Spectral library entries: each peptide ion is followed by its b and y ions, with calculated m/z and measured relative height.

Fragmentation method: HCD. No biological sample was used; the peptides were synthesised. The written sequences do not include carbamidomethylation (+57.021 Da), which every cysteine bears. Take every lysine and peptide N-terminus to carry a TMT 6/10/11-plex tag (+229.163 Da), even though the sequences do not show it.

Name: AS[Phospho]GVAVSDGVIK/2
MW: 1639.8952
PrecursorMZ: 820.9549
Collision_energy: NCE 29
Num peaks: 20
301.207 410 b1
376.276 879 y1
468.206 210 b2
489.360 370 y2
525.227 40 b3
588.428 50 y3
624.296 270 b4
645.450 999 y4
695.333 160 b5
760.477 120 y5
794.401 190 b6
847.509 370 y6
946.577 180 y7
996.460 200 b8
1017.614 310 y8
1053.482 10 b9
1116.683 30 y9
1152.550 60 b10
1173.704 230 y10
1265.634 40 b11

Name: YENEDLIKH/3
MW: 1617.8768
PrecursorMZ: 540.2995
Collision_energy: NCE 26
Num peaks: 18
156.077 490 y1
257.171 150 y2++
313.713 100 y3++
370.255 240 y4++
393.234 40 b1
427.768 70 y5++
513.335 619 y2
522.276 90 b2
549.311 20 y7++
626.419 160 y3
636.319 120 b3
732.411 999 b8++
739.503 20 y4
765.362 110 b4
854.530 20 y5
880.389 679 b5
993.473 340 b6
1106.557 70 b7

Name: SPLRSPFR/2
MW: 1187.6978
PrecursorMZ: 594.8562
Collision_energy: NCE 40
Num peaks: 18
175.119 999 y1
317.202 649 b1
322.187 30 y2
331.690 10 y5++
342.224 170 b4++
385.740 70 b5++
414.255 20 b2
419.240 210 y3
434.266 30 b6++
436.759 130 y7++
506.272 230 y4
507.800 120 b7++
527.339 190 b3
662.373 20 y5
683.440 90 b4
770.472 30 b5
867.525 20 b6
872.510 110 y7

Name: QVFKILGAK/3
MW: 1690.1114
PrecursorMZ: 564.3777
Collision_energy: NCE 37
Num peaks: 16
358.229 659 b1
376.276 300 y1
447.313 170 y2
457.297 330 b2
481.315 719 b4++
504.334 999 y3
537.857 749 b5++
544.384 190 y6++
594.399 519 b6++
604.366 170 b3
617.418 759 y4
617.918 539 y7++
622.910 210 b7++
658.429 140 b8++
667.452 799 y8++
730.502 340 y5

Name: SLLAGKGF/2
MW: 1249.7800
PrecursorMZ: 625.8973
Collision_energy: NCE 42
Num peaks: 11
317.202 919 b1
430.286 999 b2
514.847 90 b6++
543.370 909 b3
580.366 180 y3
614.407 480 b4
637.387 450 y4
671.429 210 b5
708.424 569 y5
821.508 250 y6
934.592 130 y7

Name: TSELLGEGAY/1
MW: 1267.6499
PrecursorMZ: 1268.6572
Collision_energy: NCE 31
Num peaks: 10
331.218 120 b1
418.250 100 b2
547.292 799 b3
609.288 10 y6
660.377 999 b4
773.461 739 b5
830.482 350 b6
959.525 509 b7
1016.546 320 b8
1087.583 260 b9

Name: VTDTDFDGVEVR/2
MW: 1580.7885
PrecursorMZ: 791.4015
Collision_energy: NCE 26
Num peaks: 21
175.119 180 y1
274.187 509 y2
329.239 290 b1
403.230 20 y3
430.286 70 b2
545.313 450 b3
559.320 999 y5
646.361 40 b4
674.347 20 y6
761.388 500 b5
821.415 480 y7
908.456 40 b6
936.442 30 y8
1023.483 829 b7
1037.490 390 y9
1080.505 100 b8
1152.517 60 y10
1179.573 90 b9
1253.564 280 y11
1308.616 360 b10
1407.684 110 b11

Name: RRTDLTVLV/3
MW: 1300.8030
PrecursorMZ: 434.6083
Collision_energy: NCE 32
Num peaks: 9
118.086 290 y1
231.170 140 y2
271.690 20 b2++
379.727 270 b4++
436.269 60 b5++
486.793 619 b6++
536.327 999 b7++
592.869 330 b8++
1071.647 10 b7

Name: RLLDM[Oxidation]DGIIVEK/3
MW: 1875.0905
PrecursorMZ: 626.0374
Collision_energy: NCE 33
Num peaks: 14
364.237 571 b4++
376.276 285 y1
495.268 523 b6++
505.318 619 y2
523.779 190 b7++
580.321 428 b8++
604.387 999 y3
636.863 380 b9++
686.397 143 b10++
717.471 428 y4
727.466 48 b4
750.918 48 b11++
887.576 285 y6
1159.634 95 b8

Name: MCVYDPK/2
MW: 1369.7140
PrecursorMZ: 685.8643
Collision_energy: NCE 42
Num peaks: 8
361.211 230 b1
376.276 190 y1
473.328 999 y2
521.241 310 b2
588.355 20 y3
620.310 120 b3
783.373 50 b4
898.400 190 b5

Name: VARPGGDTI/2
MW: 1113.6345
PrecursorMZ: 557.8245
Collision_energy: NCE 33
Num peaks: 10
132.102 20 y1
233.150 60 y2
329.239 70 b1
384.240 10 b6++
400.276 20 b2
441.753 999 b7++
492.277 100 b8++
556.377 50 b3
559.272 90 y6
786.410 80 y8

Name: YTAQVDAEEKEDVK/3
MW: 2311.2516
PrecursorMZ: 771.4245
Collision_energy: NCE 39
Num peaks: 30
376.276 569 y1
393.234 629 b1
475.344 999 y2
494.281 360 b2
538.839 220 y5++
565.318 270 b3
590.371 190 y3
603.361 190 y6++
667.882 50 y7++
693.377 370 b4
703.401 470 y8++
719.414 150 y4
760.914 80 y9++
792.445 110 b5
797.430 50 b10++
810.448 70 y10++
861.951 40 b11++
874.478 40 y11++
907.472 320 b6
909.996 80 y12++
919.465 250 b12++
960.520 120 y13++
968.999 30 b13++
978.509 90 b7
1076.672 30 y5
1107.552 70 b8
1205.714 20 y6
1236.595 40 b9
1334.757 10 y7
1405.794 10 y8